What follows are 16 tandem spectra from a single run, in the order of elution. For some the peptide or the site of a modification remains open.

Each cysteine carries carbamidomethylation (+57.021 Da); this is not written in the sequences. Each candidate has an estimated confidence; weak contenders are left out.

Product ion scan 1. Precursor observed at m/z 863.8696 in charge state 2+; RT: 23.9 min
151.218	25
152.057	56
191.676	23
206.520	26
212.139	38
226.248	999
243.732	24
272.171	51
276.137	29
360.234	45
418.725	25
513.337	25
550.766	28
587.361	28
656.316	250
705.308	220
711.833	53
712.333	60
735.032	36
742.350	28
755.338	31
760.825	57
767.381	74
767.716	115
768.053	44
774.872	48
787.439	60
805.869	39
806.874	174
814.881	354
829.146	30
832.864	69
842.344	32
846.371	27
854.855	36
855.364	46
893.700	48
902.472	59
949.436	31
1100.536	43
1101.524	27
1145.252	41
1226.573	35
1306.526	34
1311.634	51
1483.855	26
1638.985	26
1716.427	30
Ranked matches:
  TSEPNS[Phospho]EDEAAGVGKR, 90%
Mods: phosphorylation on S6
Chemical formula: C65H108N21O32P
Matched intensity: 34%
Bond coverage: 5 of 15
Interpreted peaks: 360.234: y3+; 587.361: y6+; 787.439: y8+; 902.472: y9+; 705.308: y13++; 1100.536: y11-H3PO4+; 550.766: y11-H3PO4++; 1311.634: y13-H3PO4+; 656.316: y13-H3PO4++; 760.825: y14-H2O++; 814.881: p-H3PO4++; 854.855: p-H2O++; 855.364: p-NH3++

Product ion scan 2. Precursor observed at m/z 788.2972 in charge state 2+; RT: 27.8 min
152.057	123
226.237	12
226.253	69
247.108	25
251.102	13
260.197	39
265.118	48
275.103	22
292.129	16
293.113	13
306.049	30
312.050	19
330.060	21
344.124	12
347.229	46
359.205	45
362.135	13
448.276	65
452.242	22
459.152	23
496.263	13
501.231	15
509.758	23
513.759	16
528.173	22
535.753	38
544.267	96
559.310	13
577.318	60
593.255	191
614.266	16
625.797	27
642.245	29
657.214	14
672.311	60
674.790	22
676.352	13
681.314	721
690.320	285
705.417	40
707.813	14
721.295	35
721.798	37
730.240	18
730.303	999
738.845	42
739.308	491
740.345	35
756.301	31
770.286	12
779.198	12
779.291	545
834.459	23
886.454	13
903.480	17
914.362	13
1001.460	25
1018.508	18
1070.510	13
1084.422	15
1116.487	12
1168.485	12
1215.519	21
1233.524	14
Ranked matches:
  EYS[Phospho]DS[Phospho]EKETSLK, 99%
Mods: phosphorylation on S3 and phosphorylation on S5
Chemical formula: C59H96N14O32P2
Matched intensity: 37%
Bond coverage: 9 of 11
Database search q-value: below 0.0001
Interpreted peaks: 260.197: y2+; 347.229: y3+; 448.276: y4+; 577.318: y5+; 705.417: y6+; 834.459: y7+; 1001.460: y8+; 501.231: y8++; 1116.487: y9+; 642.245: y10++; 293.113: b2+; 559.310: y5-H2O+; 903.480: y8-H3PO4+; 452.242: y8-H3PO4++; 1018.508: y9-H3PO4+; 509.758: y9-H3PO4++; 593.255: y10-H3PO4++; 674.790: y11-H3PO4++; 275.103: b2-H2O+; 362.135: b3-H3PO4+; 265.118: a2+; 739.308: p-H3PO4++; 779.291: p-H2O++

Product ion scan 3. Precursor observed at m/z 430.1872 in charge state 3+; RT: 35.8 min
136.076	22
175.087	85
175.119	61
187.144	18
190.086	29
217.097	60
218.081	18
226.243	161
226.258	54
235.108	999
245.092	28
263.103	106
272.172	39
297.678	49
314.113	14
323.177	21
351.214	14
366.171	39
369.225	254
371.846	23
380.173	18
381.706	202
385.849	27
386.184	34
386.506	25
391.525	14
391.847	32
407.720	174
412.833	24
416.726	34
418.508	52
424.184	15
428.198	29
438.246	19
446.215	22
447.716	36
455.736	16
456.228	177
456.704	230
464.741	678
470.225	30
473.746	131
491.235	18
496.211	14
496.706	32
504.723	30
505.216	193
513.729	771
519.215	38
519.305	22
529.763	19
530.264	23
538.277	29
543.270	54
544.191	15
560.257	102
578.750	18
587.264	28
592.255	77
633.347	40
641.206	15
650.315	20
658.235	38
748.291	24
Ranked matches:
  DFNGYRS[Phospho]PPR, 99%
Mods: phosphorylation on S7
Chemical formula: C53H78N17O19P
Matched intensity: 67%
Bond coverage: 7 of 9
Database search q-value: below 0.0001
Interpreted peaks: 175.119: y1+; 272.172: y2+; 369.225: y3+; 428.198: y6++; 456.704: y7++; 513.729: y8++; 587.264: y9++; 391.847: y9+++; 263.103: b2+; 351.214: y3-H2O+; 438.246: y4-H3PO4+; 297.678: y5-H3PO4++; 407.720: y7-H3PO4++; 464.741: y8-H3PO4++; 504.723: y8-H2O++; 505.216: y8-NH3++; 538.277: y9-H3PO4++; 578.750: y9-NH3++; 245.092: b2-H2O+; 235.108: a2+; 424.184: p-H2O+++; 491.235: int(NGYR); 544.191: int(GYRS[Phospho]); 136.076: immonium Y

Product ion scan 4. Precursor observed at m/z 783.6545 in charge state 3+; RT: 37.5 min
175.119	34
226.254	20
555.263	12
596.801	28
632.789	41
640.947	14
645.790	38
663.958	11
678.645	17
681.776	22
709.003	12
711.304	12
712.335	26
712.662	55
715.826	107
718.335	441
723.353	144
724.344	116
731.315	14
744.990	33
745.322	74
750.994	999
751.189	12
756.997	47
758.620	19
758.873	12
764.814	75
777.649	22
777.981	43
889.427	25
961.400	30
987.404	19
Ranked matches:
  FNS[Phospho]RDETEFRPS[Phospho]PAHNER, 85%
  FNSRDET[Phospho]EFRPS[Phospho]PAHNER, 5%
Mods: phosphorylation on S3 and phosphorylation on S12
Chemical formula: C92H139N31O38P2
Matched intensity: 61%
Bond coverage: 6 of 17
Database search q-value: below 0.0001
Interpreted peaks (best match): 175.119: y1+; 555.263: y4+; 723.353: y6+; 987.404: y8+; 645.790: y10++; 640.947: y15+++; 681.776: b10++; 889.427: y8-H3PO4+; 596.801: y10-H3PO4++; 731.315: b6-H3PO4+; 961.400: b8-H3PO4+; 632.789: b10-H3PO4++; 764.814: b12-H3PO4++; 750.994: p-H3PO4+++; 777.649: p-H2O+++; 777.981: p-NH3+++

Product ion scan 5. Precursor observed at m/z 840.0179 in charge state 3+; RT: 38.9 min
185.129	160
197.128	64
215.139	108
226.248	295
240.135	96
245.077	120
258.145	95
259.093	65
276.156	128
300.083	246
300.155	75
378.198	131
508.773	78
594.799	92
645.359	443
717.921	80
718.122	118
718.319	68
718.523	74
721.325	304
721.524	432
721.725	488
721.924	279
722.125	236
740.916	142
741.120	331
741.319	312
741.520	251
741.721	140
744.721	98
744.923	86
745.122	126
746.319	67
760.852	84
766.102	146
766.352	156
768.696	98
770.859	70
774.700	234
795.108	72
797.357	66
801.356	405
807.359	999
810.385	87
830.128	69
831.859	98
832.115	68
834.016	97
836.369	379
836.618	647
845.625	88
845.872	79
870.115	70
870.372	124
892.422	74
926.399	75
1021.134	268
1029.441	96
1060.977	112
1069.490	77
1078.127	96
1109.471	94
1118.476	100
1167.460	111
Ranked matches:
  AIDEESLHTS[Phospho]S[Phospho]GDNEKPAVSSGK, 35%
  AIDEESLHT[Phospho]S[Phospho]SGDNEKPAVSSGK, 20%
  AIDEESLHT[Phospho]SS[Phospho]GDNEKPAVSSGK, 20%
  other, 25%
Interpreted peaks (best match): 378.198: y4+; 645.359: y7+; 508.773: y10++; 594.799: y12++; 1167.460: y21++; 185.129: b2+; 300.155: b3+; 831.859: y16-H3PO4++; 1118.476: y21-H3PO4++; 807.359: p-H3PO4+++; 834.016: p-H2O+++; 240.135: int(AVS-H2O); 258.145: int(AVS)

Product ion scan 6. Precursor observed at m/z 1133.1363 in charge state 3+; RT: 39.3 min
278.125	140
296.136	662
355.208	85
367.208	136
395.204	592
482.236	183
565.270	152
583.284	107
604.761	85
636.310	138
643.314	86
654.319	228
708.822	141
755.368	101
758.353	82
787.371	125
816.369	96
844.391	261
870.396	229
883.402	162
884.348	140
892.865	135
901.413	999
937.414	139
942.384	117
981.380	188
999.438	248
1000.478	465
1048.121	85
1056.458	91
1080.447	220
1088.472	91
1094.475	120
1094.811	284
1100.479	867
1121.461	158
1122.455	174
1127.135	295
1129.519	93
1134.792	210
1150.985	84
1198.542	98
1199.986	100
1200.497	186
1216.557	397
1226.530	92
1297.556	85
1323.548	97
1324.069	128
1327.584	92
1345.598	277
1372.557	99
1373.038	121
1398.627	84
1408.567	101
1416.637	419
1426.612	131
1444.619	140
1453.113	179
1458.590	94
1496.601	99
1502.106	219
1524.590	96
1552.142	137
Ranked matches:
  ASHVSTATDEGS[Phospho]TAENEDVAESEVGGGSSSNHAK, 65%
  ASHVSTATDEGST[Phospho]AENEDVAESEVGGGSSSNHAK, 35%
Interpreted peaks (best match): 355.208: y3+; 643.314: y6+; 787.371: y8+; 844.391: y9+; 901.413: y10+; 1000.478: y11+; 1129.519: y12+; 565.270: y12++; 1216.557: y13+; 1345.598: y14+; 1416.637: y15+; 708.822: y15++; 758.353: y16++; 937.414: y19++; 1199.986: y24++; 1372.557: y27++; 1458.590: y29++; 1502.106: y30++; 1080.447: y32+++; 296.136: b3+; 395.204: b4+; 482.236: b5+; 583.284: b6+; 654.319: b7+; 755.368: b8+; 870.396: b9+; 999.438: b10+; 1056.458: b11+; 1524.590: b15+; 883.402: y10-H2O+; 1198.542: y13-H2O+; 1327.584: y14-H2O+; 1398.627: y15-H2O+; 1323.548: y27-H3PO4++; 1453.113: y30-H3PO4++; 278.125: b3-H2O+; 636.310: b7-H2O+; 1226.530: b13-H3PO4+; 1297.556: b14-H3PO4+; 1426.612: b15-H3PO4+; 892.865: b18-H3PO4++; 367.208: a4+; 1496.601: a15+; 1100.479: p-H3PO4+++; 1127.135: p-H2O+++; 1200.497: y24++ isotope

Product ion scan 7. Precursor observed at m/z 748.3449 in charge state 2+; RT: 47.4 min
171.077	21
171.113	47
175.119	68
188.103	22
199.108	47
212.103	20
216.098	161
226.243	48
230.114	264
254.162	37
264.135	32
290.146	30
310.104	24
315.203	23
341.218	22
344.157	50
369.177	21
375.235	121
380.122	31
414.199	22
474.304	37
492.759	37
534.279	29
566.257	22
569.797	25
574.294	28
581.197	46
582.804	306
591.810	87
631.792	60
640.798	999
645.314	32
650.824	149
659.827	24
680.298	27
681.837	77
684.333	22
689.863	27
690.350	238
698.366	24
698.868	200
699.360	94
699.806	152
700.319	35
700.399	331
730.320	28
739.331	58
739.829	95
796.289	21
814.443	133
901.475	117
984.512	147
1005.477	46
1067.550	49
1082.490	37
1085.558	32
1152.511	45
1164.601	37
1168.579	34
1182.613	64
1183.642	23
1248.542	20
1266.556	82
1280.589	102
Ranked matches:
  TNPTT[Phospho]SNPEVSIR, 95%
Mods: phosphorylation on T5
Chemical formula: C58H99N18O26P
Matched intensity: 56%
Bond coverage: 8 of 12
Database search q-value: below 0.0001
Protein: ATP synthase subunit beta, chloroplastic (atpB, P19366)
Protein's organism: Arabidopsis thaliana
Interpreted peaks: 175.119: y1+; 375.235: y3+; 474.304: y4+; 700.399: y6+; 814.443: y7+; 901.475: y8+; 1082.490: y9+; 1280.589: y11+; 640.798: y11++; 216.098: b2+; 414.199: b4+; 796.289: b7+; 984.512: y9-H3PO4+; 492.759: y9-H3PO4++; 1085.558: y10-H3PO4+; 1182.613: y11-H3PO4+; 591.810: y11-H3PO4++; 631.792: y11-H2O++; 188.103: a2+; 699.360: p-H3PO4++; 739.331: p-H2O++; 739.829: p-NH3++; 171.113: int(PT-CO); 199.108: int(PT); 212.103: int(NP); 380.122: int(PTT[Phospho]); 581.197: int(PTT[Phospho]SN)

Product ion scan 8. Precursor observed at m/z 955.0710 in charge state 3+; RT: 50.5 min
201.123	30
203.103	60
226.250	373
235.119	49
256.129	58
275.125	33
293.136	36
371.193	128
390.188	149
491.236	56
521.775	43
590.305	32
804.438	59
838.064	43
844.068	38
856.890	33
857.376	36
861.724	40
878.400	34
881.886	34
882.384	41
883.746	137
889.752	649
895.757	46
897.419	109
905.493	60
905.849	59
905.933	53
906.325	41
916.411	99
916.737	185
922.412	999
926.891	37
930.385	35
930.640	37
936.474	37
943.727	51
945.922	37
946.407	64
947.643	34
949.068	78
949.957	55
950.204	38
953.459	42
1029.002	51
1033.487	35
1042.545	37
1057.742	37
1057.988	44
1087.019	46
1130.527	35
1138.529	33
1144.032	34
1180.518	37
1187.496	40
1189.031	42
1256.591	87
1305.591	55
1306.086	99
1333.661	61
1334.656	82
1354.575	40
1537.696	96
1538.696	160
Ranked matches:
  NS[Phospho]S[Phospho]KDDADRETLEAEHTTLVTPHH, 90%
Mods: phosphorylation on S2 and phosphorylation on S3
Chemical formula: C111H177N35O50P2
Matched intensity: 30%
Bond coverage: 9 of 23
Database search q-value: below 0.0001
Protein: (thale cress) hypothetical protein (At2g14045, A0A654ESQ2)
Protein's organism: Arabidopsis thaliana
Interpreted peaks: 293.136: y2+; 390.188: y3+; 491.236: y4+; 590.305: y5+; 804.438: y7+; 1042.545: y9+; 521.775: y9++; 1029.002: y18++; 1144.032: y20++; 1354.575: b23++; 275.125: y2-H2O+; 922.412: p-H3PO4+++; 949.068: p-H2O+++

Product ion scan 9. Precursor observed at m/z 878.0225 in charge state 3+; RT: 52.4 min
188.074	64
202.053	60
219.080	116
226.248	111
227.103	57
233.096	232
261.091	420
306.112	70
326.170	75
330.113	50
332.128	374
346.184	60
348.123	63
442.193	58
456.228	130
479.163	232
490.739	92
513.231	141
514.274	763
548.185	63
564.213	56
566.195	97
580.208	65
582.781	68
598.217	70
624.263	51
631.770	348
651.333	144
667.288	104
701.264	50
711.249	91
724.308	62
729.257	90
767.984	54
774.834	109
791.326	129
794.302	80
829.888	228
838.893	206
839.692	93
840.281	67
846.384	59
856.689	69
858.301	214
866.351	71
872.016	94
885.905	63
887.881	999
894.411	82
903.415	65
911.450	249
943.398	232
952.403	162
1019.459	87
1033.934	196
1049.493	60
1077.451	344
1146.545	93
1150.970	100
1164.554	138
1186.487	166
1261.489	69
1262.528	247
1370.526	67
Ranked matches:
  MEAM[Oxidation]SYEPETNAPSS[Phospho]PYHPAGNR, 95%
Mods: oxidation on M4 and phosphorylation on S15
Chemical formula: C107H159N30O42PS2
Matched intensity: 84%
Bond coverage: 14 of 22
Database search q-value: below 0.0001
Interpreted peaks: 346.184: y3+; 514.274: y5+; 651.333: y6+; 326.170: y6++; 911.450: y8+; 456.228: y8++; 1262.528: y11+; 631.770: y11++; 667.288: y12++; 724.308: y13++; 774.834: y14++; 887.881: y16++; 952.403: y17++; 1033.934: y18++; 1077.451: y19++; 1150.970: y20++; 1186.487: y21++; 791.326: y21+++; 261.091: b2+; 332.128: b3+; 479.163: b4+; 566.195: b5+; 729.257: b6+; 858.301: b7+; 1370.526: b12+; 490.739: y9-H3PO4++; 1164.554: y11-H3PO4+; 582.781: y11-H3PO4++; 838.893: y16-H3PO4++; 903.415: y17-H3PO4++; 943.398: y17-H2O++; 548.185: b5-H2O+; 711.249: b6-H2O+; 794.302: b7-CH4SO+; 233.096: a2+; 701.264: a6+; 856.689: p-CH4SO+++; 872.016: p-H2O+++; 219.080: int(AM[Oxidation]); 227.103: int(EP); 306.112: int(AM[Oxidation]S); 330.113: int(EAM[Oxidation]-H2O); 348.123: int(EAM[Oxidation]); 442.193: int(PETN); 513.231: int(PETNA)

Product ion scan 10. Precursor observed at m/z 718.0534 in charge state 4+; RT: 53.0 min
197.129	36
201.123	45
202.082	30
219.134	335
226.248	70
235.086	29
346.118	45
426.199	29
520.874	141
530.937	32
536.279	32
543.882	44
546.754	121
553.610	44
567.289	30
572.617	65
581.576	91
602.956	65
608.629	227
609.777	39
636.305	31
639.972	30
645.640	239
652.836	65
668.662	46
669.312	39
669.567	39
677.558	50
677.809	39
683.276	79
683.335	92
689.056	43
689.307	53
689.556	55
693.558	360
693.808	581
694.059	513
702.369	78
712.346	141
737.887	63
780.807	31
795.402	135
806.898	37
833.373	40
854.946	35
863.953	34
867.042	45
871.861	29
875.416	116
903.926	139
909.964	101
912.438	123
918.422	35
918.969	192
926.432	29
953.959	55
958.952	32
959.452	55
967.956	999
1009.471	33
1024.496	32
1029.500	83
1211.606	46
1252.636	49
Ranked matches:
  TATSFHSTPVLS[Phospho]PM[Oxidation]GS[Phospho]PPHSHSSMGR, 55%
  other, 45%
Interpreted peaks: 546.754: y10++; 780.807: y14++; 520.874: y14+++; 833.373: b8+; 1029.500: b10+; 609.777: y12-H3PO4++; 871.861: y16-H3PO4++; 1211.606: b12-H3PO4+; 693.558: p-H3PO4++++; 693.808: p-H3PO4++++ isotope; 694.059: p-H3PO4++++ 2nd isotope

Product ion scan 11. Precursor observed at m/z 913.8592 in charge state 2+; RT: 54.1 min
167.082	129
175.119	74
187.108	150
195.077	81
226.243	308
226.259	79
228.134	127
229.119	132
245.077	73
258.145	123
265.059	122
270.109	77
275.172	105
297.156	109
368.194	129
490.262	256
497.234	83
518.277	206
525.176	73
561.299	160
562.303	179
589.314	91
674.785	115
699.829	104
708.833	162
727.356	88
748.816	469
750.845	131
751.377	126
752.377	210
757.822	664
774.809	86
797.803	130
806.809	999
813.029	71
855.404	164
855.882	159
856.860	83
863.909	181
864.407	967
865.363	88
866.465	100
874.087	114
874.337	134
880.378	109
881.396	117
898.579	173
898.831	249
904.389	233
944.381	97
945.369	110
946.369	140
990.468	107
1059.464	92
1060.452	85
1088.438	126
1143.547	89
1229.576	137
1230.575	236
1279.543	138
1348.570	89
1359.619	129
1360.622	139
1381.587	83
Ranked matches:
  DVPS[Phospho]PYGSTSS[Phospho]APVM[Oxidation]R, 40%
  DVPS[Phospho]PYGSTS[Phospho]SAPVM[Oxidation]R, 25%
  DVPS[Phospho]PYGST[Phospho]SSAPVM[Oxidation]R, 15%
  DVPS[Phospho]PYGS[Phospho]TSSAPVM[Oxidation]R, 5%
Interpreted peaks (best match): 175.119: y1+; 518.277: y4+; 589.314: y5+; 1088.438: y10+; 1348.570: y12+; 674.785: y12++; 806.809: y14++; 990.468: y10-H3PO4+; 757.822: y14-H3PO4++; 774.809: y14-CH4SO++; 797.803: y14-H2O++; 187.108: a2+; 525.176: int(PS[Phospho]PY)

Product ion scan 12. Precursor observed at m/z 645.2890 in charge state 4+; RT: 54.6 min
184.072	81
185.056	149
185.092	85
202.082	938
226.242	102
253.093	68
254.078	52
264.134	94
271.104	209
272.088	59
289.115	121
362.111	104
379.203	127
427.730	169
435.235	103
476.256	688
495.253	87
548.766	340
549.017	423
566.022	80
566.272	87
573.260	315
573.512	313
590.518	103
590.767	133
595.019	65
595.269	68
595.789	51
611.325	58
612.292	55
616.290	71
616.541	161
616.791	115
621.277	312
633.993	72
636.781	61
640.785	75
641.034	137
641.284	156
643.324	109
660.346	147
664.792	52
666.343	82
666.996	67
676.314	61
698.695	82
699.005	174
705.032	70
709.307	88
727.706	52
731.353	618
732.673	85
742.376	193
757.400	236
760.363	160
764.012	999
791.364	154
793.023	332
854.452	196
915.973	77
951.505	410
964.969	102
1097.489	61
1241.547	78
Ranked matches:
  NSSPPS[Phospho]PLHPAASHS[Phospho]PPPPQPYR, 50%
  NSSPPS[Phospho]PLHPAAS[Phospho]HSPPPPQPYR, 35%
  other, 15%
Interpreted peaks (best match): 435.235: y3+; 660.346: y5+; 757.400: y6+; 379.203: y6++; 854.452: y7+; 427.730: y7++; 951.505: y8+; 476.256: y8++; 791.364: y14++; 964.969: y17++; 764.012: y20+++; 573.260: y20++++; 793.023: y21+++; 595.019: y21++++; 202.082: b2+; 289.115: b3+; 643.324: y5-NH3+; 742.376: y14-H3PO4++; 915.973: y17-H3PO4++; 184.072: b2-H2O+; 185.056: b2-NH3+; 271.104: b3-H2O+; 272.088: b3-NH3+; 640.785: p-H2O++++; 641.034: p-NH3++++; 185.092: int(SP); 362.111: int(PPS[Phospho]); 709.307: int(PPS[Phospho]PLH); 573.512: y20++++ isotope; 595.269: y21++++ isotope; 641.284: p-NH3++++ isotope

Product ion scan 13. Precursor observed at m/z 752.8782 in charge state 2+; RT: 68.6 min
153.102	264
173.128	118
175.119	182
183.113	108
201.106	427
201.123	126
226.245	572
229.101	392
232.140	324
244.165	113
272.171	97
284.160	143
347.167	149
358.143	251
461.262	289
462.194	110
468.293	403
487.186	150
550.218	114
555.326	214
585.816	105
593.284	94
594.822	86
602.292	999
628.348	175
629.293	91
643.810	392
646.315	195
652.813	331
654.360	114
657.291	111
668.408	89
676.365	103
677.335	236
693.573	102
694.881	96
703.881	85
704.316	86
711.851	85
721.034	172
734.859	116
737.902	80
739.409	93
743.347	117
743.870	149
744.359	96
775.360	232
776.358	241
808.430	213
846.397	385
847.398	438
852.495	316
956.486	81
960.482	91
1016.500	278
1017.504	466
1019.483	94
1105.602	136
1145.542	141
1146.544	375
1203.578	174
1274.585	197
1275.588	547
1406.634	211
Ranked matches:
  ISTPSS[Phospho]PSLSPPVR, 98%
Mods: phosphorylation on S6
Chemical formula: C62H106N17O24P
Matched intensity: 33%
Bond coverage: 8 of 13
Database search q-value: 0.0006
Interpreted peaks: 175.119: y1+; 468.293: y4+; 555.326: y5+; 668.408: y6+; 852.495: y8+; 1019.483: y9+; 1203.578: y11+; 602.292: y11++; 652.813: y12++; 201.123: b2+; 461.262: y9-H3PO4++; 1105.602: y11-H3PO4+; 593.284: y11-H2O++; 643.810: y12-H2O++; 183.113: b2-H2O+; 284.160: b3-H2O+; 173.128: a2+; 703.881: p-H3PO4++; 743.870: p-H2O++; 744.359: p-NH3++

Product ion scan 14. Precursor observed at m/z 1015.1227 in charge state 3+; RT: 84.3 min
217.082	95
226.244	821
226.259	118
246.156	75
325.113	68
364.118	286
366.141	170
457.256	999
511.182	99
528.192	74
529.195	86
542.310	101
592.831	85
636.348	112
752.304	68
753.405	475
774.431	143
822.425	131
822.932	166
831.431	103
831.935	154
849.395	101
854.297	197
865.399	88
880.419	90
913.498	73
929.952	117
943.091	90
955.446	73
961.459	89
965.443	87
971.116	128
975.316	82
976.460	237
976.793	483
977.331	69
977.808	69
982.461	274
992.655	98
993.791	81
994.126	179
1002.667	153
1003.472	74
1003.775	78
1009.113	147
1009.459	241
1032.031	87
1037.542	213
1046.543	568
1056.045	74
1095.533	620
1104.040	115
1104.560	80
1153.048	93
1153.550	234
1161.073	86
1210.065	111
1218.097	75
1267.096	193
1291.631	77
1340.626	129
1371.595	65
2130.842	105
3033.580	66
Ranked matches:
  TDM[Oxidation]FNNDPSFVSS[Phospho]PHSTGIPGSMRPLR, 75%
  TDM[Oxidation]FNNDPSFVS[Phospho]SPHSTGIPGSMRPLR, 25%
Interpreted peaks (best match): 913.498: y8+; 457.256: y8++; 542.310: y10++; 592.831: y11++; 636.348: y12++; 753.405: y14++; 880.419: y16++; 929.952: y17++; 1095.533: y20++; 1153.048: y21++; 1210.065: y22++; 1267.096: y23++; 1340.626: y24++; 943.091: y25+++; 217.082: b2+; 364.118: b3+; 511.182: b4+; 854.297: b7+; 2130.842: b19+; 831.431: y16-H3PO4++; 1046.543: y20-H3PO4++; 1104.040: y21-H3PO4++; 1161.073: y22-H3PO4++; 1218.097: y23-H3PO4++; 1291.631: y24-H3PO4++; 982.461: p-H3PO4+++; 993.791: p-CH4SO+++; 1009.113: p-H2O+++; 831.935: y16-H3PO4++ isotope; 994.126: p-CH4SO+++ isotope; 1153.550: y21++ isotope

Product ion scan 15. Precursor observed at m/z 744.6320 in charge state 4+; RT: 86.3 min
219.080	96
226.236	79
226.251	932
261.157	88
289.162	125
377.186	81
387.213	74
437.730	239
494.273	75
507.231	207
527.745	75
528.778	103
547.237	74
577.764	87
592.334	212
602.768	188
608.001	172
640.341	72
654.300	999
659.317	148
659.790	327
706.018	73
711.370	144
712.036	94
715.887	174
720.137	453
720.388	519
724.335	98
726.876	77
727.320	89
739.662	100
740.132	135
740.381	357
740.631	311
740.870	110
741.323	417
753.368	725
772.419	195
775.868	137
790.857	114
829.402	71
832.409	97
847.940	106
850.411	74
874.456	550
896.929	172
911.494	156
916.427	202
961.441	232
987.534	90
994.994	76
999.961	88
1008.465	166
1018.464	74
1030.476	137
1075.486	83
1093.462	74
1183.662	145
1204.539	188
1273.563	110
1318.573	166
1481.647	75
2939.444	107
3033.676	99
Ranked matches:
  LSSKLS[Phospho]GYHTPVEAIEPVIPHHELGGK, 30%
  LS[Phospho]SKLSGYHTPVEAIEPVIPHHELGGK, 30%
  LSS[Phospho]KLSGYHTPVEAIEPVIPHHELGGK, 25%
  other, 15%
Interpreted peaks (best match): 261.157: y3+; 640.341: y6+; 874.456: y8+; 437.730: y8++; 987.534: y9+; 494.273: y9++; 1183.662: y11+; 592.334: y11++; 911.494: y17++; 608.001: y17+++; 377.186: b7++; 916.427: b8+; 577.764: b10++; 775.868: b14++; 832.409: b15++; 896.929: b16++; 994.994: b18++; 528.778: b10-H3PO4++; 726.876: b14-H3PO4++; 847.940: b16-H3PO4++; 720.137: p-H3PO4++++; 740.132: p-H2O++++; 740.381: p-NH3++++; 720.388: p-H3PO4++++ isotope; 740.631: p-NH3++++ isotope

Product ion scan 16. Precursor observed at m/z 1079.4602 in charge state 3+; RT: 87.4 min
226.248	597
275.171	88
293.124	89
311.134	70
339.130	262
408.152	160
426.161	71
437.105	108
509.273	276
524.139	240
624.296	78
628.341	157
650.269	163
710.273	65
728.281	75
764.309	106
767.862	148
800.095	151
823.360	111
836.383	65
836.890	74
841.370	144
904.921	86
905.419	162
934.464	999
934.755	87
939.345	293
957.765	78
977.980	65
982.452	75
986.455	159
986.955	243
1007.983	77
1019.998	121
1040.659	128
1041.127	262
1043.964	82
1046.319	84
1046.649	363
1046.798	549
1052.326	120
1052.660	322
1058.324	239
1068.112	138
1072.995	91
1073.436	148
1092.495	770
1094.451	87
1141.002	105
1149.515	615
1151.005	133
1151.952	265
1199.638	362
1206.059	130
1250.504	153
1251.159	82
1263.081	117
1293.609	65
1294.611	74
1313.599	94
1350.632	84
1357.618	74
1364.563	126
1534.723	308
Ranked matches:
  [Gln->pyro-Glu]-QS[Phospho]SASSTNINPDYHHPSGPFDPNVDSFGAK, 50%
  [Gln->pyro-Glu]-QSS[Phospho]ASSTNINPDYHHPSGPFDPNVDSFGAK, 45%
Interpreted peaks (best match): 275.171: y3+; 509.273: y5+; 624.296: y6+; 934.464: y9+; 1293.609: y12+; 1350.632: y13+; 1534.723: y15+; 767.862: y15++; 836.383: y16++; 904.921: y17++; 986.455: y18++; 1043.964: y19++; 1092.495: y20++; 1149.515: y21++; 1206.059: y22++; 1263.081: y23++; 1313.599: y24++; 957.765: y27+++; 437.105: b4+; 524.139: b5+; 939.345: b9+; 1094.451: b20++; 1151.952: b21++; 1364.563: b25++; 1141.002: y21-NH3++; 339.130: b4-H3PO4+; 426.161: b5-H3PO4+; 728.281: b8-H3PO4+; 841.370: b9-H3PO4+; 1046.798: p-H3PO4+++; 650.269: int(PDYHH); 836.890: y16++ isotope; 905.419: y17++ isotope; 986.955: y18++ isotope; 1294.611: y12+ isotope

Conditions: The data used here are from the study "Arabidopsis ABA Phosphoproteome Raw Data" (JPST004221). Species of origin: Arabidopsis thaliana. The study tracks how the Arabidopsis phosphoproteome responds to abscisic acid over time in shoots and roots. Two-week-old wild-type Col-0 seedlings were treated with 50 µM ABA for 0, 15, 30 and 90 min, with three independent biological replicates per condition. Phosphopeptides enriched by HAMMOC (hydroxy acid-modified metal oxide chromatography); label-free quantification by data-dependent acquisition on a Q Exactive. Recorded for this sample: strain: Col-0; genotype: wild type; material: shoot; treatment: abscisic acid (ABA); dose: 50 µM; time: 90 min; extract: phosphopeptide enrichment (HAMMOC). Proteins were cut into peptides with trypsin. How were the spectra acquired? On Q Exactive, using HCD.